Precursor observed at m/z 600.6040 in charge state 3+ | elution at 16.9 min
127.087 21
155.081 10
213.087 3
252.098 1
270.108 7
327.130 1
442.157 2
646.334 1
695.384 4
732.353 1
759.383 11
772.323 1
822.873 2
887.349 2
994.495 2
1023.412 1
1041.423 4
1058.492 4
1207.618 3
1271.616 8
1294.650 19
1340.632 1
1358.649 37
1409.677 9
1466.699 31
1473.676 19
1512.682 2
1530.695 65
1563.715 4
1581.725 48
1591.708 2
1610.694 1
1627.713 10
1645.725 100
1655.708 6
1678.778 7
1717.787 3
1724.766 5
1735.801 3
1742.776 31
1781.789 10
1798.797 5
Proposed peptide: unassigned
Measured neutral mass: 1798.790 Da

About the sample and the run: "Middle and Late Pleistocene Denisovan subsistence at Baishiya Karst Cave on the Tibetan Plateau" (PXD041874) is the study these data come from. Conditions of this sample: material: bone; setting: modern reference specimen. The peptides come from proteins digested with trypsin. Acquired on Orbitrap Exploris 480.